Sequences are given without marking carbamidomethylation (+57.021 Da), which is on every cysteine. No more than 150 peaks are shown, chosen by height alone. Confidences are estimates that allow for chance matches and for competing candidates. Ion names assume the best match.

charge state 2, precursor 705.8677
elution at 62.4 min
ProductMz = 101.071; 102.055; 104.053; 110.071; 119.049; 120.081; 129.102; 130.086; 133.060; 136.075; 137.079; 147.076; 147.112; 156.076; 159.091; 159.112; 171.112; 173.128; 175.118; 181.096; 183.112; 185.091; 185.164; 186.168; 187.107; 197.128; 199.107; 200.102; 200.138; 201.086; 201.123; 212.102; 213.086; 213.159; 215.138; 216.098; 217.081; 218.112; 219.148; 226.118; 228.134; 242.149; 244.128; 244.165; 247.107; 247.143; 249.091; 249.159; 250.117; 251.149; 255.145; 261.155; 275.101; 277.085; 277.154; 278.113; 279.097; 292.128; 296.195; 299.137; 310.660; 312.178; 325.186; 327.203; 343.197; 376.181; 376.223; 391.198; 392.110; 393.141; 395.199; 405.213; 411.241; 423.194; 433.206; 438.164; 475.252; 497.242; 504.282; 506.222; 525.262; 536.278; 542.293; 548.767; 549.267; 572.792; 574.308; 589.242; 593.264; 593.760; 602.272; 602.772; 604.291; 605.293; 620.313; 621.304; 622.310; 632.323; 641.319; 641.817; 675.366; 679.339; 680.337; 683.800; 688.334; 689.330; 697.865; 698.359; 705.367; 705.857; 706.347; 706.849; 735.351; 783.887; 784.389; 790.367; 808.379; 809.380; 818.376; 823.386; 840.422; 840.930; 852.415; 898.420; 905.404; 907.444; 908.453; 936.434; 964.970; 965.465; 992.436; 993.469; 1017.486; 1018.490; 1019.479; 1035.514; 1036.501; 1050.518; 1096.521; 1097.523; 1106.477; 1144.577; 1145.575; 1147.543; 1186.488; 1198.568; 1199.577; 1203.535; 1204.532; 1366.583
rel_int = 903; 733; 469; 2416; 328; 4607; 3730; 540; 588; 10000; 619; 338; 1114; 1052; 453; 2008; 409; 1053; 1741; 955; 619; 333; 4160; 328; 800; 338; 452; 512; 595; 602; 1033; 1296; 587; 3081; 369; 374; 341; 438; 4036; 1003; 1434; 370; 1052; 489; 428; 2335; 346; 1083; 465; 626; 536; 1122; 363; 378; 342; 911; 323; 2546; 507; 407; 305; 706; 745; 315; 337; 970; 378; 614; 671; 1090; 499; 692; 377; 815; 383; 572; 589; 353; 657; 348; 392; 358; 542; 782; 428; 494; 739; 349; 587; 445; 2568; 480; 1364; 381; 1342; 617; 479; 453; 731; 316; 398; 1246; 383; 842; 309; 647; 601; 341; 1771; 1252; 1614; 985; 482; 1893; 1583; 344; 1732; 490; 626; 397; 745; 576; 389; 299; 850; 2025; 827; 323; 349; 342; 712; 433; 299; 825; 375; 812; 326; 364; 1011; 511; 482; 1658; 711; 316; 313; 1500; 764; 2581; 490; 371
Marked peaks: 133.06 y1 +N, 261.16 y2 +K, 376.18 y3 +D, 475.25 y4 +V, 679.34 y6 +GF, 808.38 y7 +E, 907.44 y8 +V, 1035.51 y9 +Q, 1198.57 y10 +Y, 213.16 b2 +VL, 376.22 b3 +Y, 504.28 b4 +Q, 244.13 y2-NH3, 790.37 y7-H2O, 1017.49 y9-H2O, 1018.49 y9-NH3, 185.16 a2, 343.20 internal-VDK, 391.20 internal-YQV, 405.21 internal-LYQ, 433.21 internal-VEGF, 101.07 imm(Q), 102.06 imm(E), 120.08 imm(F), 136.08 imm(Y), 137.08 imm(Y) M+1, 186.17 a2 M+1, 680.34 y6 M+1, 809.38 y7 M+1, 908.45 y8 M+1, 1199.58 y10 M+1
Suggested sequence: VLYQVEGFVDKN (very high)
Modifications: none; Matched intensity: 32%; Bonds covered: 9 of 11; Measured neutral mass: 1409.721 Da; Peptide ends: one end was not made by the enzyme

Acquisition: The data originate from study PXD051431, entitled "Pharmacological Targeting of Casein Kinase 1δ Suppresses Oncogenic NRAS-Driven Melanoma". Material from Homo sapiens was analysed. Experimental condition: material: cells; treatment: bait: FLAG-S-USP46; extract: tandem affinity purification (anti-FLAG then S-protein). Protease used: trypsin. Setup: Q Exactive, HCD.